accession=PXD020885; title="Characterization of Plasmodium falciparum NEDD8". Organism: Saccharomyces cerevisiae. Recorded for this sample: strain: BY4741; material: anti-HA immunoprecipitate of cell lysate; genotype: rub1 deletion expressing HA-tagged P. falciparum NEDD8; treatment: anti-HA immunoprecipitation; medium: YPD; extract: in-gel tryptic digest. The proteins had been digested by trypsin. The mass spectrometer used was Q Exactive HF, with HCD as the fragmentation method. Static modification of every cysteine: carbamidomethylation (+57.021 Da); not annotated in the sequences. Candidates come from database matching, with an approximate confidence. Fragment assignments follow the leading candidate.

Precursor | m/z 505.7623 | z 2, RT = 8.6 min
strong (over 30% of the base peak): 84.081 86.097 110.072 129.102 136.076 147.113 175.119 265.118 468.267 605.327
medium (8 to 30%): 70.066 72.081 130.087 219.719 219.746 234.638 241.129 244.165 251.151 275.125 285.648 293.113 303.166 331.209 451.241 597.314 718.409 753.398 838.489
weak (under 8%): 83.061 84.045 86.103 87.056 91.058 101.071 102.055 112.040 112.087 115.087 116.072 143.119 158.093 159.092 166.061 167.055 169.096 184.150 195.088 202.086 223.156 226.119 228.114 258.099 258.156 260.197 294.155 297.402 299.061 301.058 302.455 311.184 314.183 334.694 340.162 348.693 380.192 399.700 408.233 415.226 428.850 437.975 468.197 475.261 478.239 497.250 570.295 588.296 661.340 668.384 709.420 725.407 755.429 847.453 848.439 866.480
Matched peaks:
175.12  y1+
331.21  y3+
468.27  y4+
234.64  y4++
605.33  y5+
303.17  y5++
718.41  y6+
847.45  y7+
293.11  b2+
158.09  y1-NH3+
314.18  y3-NH3+
451.24  y4-NH3+
588.30  y5-NH3+
415.23  y7-H2O++
265.12  a2+
497.25  precursor-NH3++
195.09  internal HG
223.16  internal IH-CO
251.15  internal IH
275.13  internal HH
294.16  internal HGV
380.19  internal EIH
72.08  imm(V)
84.05  imm(E-H2O)
86.10  imm(L/I)
102.06  imm(E)
110.07  imm(H)
112.09  imm(R-NH3)
136.08  imm(Y)
Possible peptides:
1) YEIHHGVR [0.99]
Formula: C45H67N15O12 | Calculated mass: 1009.5094 Da | Share of listed intensity explained: 55% | Cleavages seen: 6 of 7 | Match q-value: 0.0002 | Stretches of unproven order: G6-V7